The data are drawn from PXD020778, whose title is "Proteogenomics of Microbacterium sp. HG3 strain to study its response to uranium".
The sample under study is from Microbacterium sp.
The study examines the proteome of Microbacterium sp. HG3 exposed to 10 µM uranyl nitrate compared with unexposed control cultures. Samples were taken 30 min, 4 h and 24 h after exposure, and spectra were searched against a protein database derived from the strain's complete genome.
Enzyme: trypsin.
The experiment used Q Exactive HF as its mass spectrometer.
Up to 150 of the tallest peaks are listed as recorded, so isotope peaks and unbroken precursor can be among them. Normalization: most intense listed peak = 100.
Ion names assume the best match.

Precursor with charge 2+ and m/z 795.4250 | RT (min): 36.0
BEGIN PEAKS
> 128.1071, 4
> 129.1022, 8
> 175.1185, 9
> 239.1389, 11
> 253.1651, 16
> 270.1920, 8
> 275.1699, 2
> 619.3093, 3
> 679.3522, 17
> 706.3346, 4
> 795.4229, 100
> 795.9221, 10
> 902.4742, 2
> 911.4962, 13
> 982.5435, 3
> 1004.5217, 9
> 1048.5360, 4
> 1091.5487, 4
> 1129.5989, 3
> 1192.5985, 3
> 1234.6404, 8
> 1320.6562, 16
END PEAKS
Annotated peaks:
* 175.1185 = y(1) +R
* 679.3522 = y(6)
* 1004.5217 = y(9) +PVE
* 1091.5487 = y(10) +S
* 1192.5985 = y(11) +T
* 1320.6562 = y(13) +GA
* 270.1920 = b(2) +LR
* 911.4962 = b(9)
* 982.5435 = b(10) +A
* 1129.5989 = b(11) +F
* 253.1651 = b(2)-NH3
* 795.4229 = p(2+)
* 795.9221 = p(2+) M+1
First choice: LRGATSPVEAFTQGR, probability 99%
Calculated monoisotopic mass: 1588.8322 Da | Precursor error: +2.1 ppm | Intensity explained: 82% | Cleavages seen: 8 of 14 | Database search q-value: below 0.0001 | Order not shown by the fragments: L1-R2, G3-A4, P7-E9, T12-G14